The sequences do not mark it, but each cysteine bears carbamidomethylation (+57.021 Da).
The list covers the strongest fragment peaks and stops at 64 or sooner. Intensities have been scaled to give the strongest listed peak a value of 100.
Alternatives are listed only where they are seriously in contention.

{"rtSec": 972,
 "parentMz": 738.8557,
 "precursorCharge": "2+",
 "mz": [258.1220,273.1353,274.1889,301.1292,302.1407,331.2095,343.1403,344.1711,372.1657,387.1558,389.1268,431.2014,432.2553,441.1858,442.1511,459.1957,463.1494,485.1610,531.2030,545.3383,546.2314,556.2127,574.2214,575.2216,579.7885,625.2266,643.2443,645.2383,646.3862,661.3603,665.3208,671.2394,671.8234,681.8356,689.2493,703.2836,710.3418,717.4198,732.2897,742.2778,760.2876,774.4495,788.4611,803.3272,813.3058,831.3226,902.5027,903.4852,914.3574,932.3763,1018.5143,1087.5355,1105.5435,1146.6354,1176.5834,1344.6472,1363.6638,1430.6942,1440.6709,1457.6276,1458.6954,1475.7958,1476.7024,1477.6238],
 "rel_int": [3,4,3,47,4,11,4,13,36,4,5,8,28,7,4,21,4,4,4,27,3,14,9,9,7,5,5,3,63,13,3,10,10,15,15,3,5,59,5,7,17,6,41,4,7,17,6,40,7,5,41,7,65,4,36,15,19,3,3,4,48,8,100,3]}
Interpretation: GGWASDDAATLTGVR (75%); alternatively GGWASDDAATITGVR (20%)
Measured neutral mass: 1475.697 Da
Annotated peaks, assuming the first:
WA internal: 258.1220
a3: 273.1353
y2: 274.1889
b3: 301.1292
y3: 331.2095
a4: 344.1711
b4: 372.1657
ASDD internal: 389.1268
a5: 431.2014
y4: 432.2553
b5-H2O: 441.1858
b5: 459.1957
y5: 545.3383
a6: 546.2314
b6-H2O: 556.2127
b6: 574.2214
y12-H2O²⁺: 579.7885
y6: 646.3862
b7-H2O: 671.2394
y13²⁺: 681.8356
b7: 689.2493
y14²⁺: 710.3418
y7: 717.4198
a8: 732.2897
b8-H2O: 742.2778
b8: 760.2876
y8: 788.4611
a9: 803.3272
b9-H2O: 813.3058
b9: 831.3226
y9: 903.4852
b10-H2O: 914.3574
b10: 932.3763
y10: 1018.5143
y11-H2O: 1087.5355
y11: 1105.5435
y12: 1176.5834
y13-H2O: 1344.6472
precursor: 1476.7024
Probable second peptide in the scan: SEDMIQISGTVAAR, 2+, precursor 739.37. Ions: b4 463.1494, y7 661.3603, y8 774.4495, y9 902.5027

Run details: Biological source: Akkermansia muciniphila ATCC BAA-835. Sample conditions: strain: ATCC BAA-835; treatment: monoculture; medium: BHI base medium; material: cell pellet; time: 24 h. Digestion of the proteins employed trypsin. The instrument was timsTOF Pro.